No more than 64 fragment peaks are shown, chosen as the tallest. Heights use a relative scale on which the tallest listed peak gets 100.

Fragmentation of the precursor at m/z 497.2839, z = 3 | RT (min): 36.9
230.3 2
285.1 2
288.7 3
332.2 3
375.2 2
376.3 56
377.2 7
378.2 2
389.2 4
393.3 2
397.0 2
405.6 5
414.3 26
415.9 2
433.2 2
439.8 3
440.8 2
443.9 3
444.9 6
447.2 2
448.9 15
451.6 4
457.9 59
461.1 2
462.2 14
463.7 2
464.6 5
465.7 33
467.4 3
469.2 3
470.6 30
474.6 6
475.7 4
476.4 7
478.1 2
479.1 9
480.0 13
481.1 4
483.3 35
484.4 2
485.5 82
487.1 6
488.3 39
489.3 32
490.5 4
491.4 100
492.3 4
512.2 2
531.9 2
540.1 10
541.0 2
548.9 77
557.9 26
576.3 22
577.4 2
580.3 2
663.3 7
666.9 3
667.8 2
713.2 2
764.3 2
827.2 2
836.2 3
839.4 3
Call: (+229.16)-APNSNNSSIK(+229.16) (99%)
Elemental formula: C57[13C]8H110N16[15N]2O21 | Calculated monoisotopic mass: 1488.8302 Da | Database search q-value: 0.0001 | Protein's organism: Mus musculus | Precursor neutral mass: 1488.830 Da | Stretches of unproven order: A1-N3, S4-N5, S8-I9
Marked peaks: y1 376.3 | y3 576.3 | y4 663.3 | y5(2+) 389.2 | b3 512.2 | b5 713.2 | b6 827.2 | b6(2+) 414.3 | b7(2+) 457.9 | b9(2+) 557.9 | b7-18(2+) 448.9 | b9-18(2+) 548.9 | p-18(3+) 491.4 | y1 iso1 377.2 | y3 iso1 577.4

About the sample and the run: Sample organism: Mus musculus. Enzymatic digestion was performed using trypsin. Precursor fragmentation: CID. Fragment m/z values are accurate only to about 0.5.